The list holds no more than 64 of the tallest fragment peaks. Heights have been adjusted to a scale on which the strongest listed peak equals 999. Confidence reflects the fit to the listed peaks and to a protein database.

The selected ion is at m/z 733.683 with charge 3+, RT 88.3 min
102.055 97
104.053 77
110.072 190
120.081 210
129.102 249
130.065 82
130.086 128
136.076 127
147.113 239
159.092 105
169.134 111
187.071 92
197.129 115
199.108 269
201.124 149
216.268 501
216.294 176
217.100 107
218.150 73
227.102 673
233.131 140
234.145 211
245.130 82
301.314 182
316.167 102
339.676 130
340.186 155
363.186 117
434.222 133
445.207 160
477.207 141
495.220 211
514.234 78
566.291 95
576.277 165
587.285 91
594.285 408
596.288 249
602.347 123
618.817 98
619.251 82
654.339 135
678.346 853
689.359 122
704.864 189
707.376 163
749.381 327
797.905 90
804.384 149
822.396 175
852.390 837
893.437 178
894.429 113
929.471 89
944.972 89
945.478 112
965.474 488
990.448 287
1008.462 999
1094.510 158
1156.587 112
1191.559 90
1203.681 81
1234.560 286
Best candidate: EVEHVLDADPELCAPFAESK [confident]
PTMs: none
Formula: C96H147N23O34S
Theoretical neutral mass: 2198.0201 Da
Backbone bonds with an ion: 15 of 19
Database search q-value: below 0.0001
Labelled peaks:
102.055 97 a1
104.053 77 unassigned
110.072 190 immonium H
120.081 210 immonium F
129.102 249 y1-H2O
130.065 82 unassigned
130.086 128 y1-NH3
136.076 127 unassigned
147.113 239 y1
159.092 105 unassigned
169.134 111 unassigned
187.071 92 internal-DA
197.129 115 unassigned
199.108 269 internal-PE-CO
201.124 149 a2
216.268 501 unassigned
216.294 176 unassigned
217.100 107 internal-LC
218.150 73 unassigned
227.102 673 internal-PE
233.131 140 unassigned
234.145 211 y2
245.130 82 internal-PF
301.314 182 unassigned
316.167 102 internal-APF
339.676 130 y6^2+
340.186 155 internal-PEL
363.186 117 y3
434.222 133 y4
445.207 160 internal-PFAE
477.207 141 b4-H2O
495.220 211 b4
514.234 78 internal-PELCA
566.291 95 a5
576.277 165 b5-H2O
587.285 91 y11-H2O^2+
594.285 408 b5
596.288 249 y11^2+
602.347 123 unassigned
618.817 98 unassigned
619.251 82 unassigned
654.339 135 unassigned
678.346 853 y6
689.359 122 b6-H2O
704.864 189 unassigned
707.376 163 b6
749.381 327 y7
797.905 90 unassigned
804.384 149 b7-H2O
822.396 175 b7
852.390 837 y8
893.437 178 b8
894.429 113 unassigned
929.471 89 unassigned
944.972 89 unassigned
945.478 112 unassigned
965.474 488 y9
990.448 287 b9-H2O
1008.462 999 b9
1094.510 158 y10
1156.587 112 unassigned
1191.559 90 y11
1203.681 81 unassigned
1234.560 286 b11

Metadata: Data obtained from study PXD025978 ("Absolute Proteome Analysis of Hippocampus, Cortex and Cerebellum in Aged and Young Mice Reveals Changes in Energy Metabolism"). Species of origin: Mus musculus. Recorded for this sample: strain: C57BL/10J; extract: SDS lysate, MED FASP LysC and trypsin digest. Cleavage enzyme: trypsin. Tandem mass spectra were obtained on Q Exactive HF by means of HCD fragmentation.